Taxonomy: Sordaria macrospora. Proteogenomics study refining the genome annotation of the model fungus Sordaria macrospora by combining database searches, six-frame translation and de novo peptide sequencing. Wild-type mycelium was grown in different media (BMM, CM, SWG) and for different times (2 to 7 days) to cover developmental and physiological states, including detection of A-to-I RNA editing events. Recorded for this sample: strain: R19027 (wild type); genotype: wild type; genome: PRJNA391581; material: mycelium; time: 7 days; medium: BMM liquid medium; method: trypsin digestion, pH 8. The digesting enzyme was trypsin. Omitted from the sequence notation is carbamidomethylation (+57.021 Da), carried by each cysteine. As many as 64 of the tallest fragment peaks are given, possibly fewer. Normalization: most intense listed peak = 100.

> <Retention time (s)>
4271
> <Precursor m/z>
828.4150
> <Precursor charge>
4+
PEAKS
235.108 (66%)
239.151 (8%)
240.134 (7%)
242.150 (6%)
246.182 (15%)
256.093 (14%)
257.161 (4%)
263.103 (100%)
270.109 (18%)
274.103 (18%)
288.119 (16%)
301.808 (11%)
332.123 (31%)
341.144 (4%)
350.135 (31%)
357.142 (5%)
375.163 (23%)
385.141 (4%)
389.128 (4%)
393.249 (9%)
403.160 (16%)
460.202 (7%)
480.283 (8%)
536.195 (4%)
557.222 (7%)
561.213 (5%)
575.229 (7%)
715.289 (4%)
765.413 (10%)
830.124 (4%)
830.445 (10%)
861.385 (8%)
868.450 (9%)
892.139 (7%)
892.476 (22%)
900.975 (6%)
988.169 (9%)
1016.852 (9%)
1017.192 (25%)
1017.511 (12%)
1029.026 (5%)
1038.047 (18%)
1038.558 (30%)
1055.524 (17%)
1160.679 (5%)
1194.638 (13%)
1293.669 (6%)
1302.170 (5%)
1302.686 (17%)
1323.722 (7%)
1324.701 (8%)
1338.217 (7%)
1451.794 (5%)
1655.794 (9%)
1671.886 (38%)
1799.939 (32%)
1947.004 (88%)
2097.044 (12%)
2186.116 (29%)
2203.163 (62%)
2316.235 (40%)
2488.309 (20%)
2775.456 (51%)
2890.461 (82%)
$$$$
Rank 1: FDSADTADTAIQKFQGYQYGGRPLSLSFVK, probability 99%
Monoisotopic mass: 3309.6306 Da; Precursor error: +0.1 ppm; Intensity explained: 77%; Residues whose order the peaks leave open: F1-D2, T9-A10, G16-Y17, G20-L26
Peak annotations:
235.108: a2
242.150: int. IQ
246.182: y2
256.093: int. DSA-H2O
257.161: int. QK
263.103: b2
270.109: int. ADT-H2O
274.103: int. DSA
288.119: int. ADT
332.123: b3-H2O
350.135: b3
389.128: int. DSAD
393.249: y3
403.160: b4-H2O
480.283: y4
536.195: b5
830.124: y22+++
868.450: y23+++
892.139: y24+++
1016.852: y28+++
1017.192: y28+++ M+1
1038.047: y18++
1055.524: b29+++
1160.679: y11
1293.669: y23-NH3++
1302.170: y23++
1323.722: y12
1451.794: y13
1671.886: y15
1799.939: y16
1947.004: y17
2186.116: y19-NH3
2203.163: y19
2316.235: y20
2488.309: y22
2775.456: y25
2890.461: y26